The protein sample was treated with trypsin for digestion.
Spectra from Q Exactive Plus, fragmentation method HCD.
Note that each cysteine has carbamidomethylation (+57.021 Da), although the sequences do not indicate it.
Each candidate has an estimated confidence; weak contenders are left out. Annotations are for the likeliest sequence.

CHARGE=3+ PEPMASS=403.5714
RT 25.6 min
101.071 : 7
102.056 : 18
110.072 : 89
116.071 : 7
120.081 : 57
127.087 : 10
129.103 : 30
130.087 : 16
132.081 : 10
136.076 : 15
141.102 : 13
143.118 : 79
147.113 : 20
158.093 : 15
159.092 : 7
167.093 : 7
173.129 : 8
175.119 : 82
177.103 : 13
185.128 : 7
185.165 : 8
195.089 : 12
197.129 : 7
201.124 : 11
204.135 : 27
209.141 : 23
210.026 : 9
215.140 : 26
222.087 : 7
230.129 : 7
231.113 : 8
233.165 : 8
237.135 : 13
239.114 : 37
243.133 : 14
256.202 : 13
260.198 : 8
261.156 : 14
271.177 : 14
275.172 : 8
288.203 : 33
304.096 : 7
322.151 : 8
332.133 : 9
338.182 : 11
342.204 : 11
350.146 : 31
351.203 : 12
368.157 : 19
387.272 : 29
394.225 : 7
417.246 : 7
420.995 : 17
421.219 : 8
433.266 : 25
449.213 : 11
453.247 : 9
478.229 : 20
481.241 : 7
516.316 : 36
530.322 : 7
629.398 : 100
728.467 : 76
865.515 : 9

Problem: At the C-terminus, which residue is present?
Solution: Arginine, written R.

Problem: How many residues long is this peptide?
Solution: Residue count: 10.

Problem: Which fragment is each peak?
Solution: 102.056 is E immonium, 110.072 is H immonium, 158.093 is y1-17, 175.119 is y1, 209.141 is internal HV-28, 215.140 is a2, 237.135 is internal HV, 239.114 is internal TH, 243.133 is b2, 271.177 is y2-17, 288.203 is y2, 338.182 is internal THV, 342.204 is internal VLE, 350.146 is internal ETH-18, 368.157 is internal ETH, 387.272 is y3, 433.266 is y7^2+, 453.247 is a4, 481.241 is b4, 516.316 is y4, 629.398 is y5, 728.467 is y6

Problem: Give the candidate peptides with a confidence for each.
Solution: LETHVLEVLR [0.99]